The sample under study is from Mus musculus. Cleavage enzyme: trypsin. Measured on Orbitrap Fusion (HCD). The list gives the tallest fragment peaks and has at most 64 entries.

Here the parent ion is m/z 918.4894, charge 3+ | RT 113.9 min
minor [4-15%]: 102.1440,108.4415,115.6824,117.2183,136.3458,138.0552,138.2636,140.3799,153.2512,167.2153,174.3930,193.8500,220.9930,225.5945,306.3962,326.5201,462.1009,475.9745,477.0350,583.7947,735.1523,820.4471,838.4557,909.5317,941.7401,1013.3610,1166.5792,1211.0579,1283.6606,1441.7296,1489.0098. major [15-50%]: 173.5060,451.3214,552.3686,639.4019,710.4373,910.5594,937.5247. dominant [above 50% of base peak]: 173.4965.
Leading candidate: K(tmtpro)GSSSSVC(cam)SVASSSDISLASTK(tmtpro)
Assignment confidence: moderate, 80%
Close rivals: (tmtpro)-KGSSSSVC(cam)SVASSSDISLASTK(tmtpro), very low, 10%
Protein match: E3 ubiquitin-protein ligase HECTD1 (Hectd1, Q69ZR2); Species: Mus musculus; Neutral mass: 2752.446 Da
Fragment annotation for the leading candidate: 451.3214 (y1), 552.3686 (y2), 583.7947 (b9-18^2+), 639.4019 (y3), 710.4373 (y4), 820.4471 (b6-18), 838.4557 (b6), 909.5317 (a7), 910.5594 (y6), 937.5247 (b7), 1166.5792 (b9-18), 1283.6606 (b10), 1441.7296 (b12)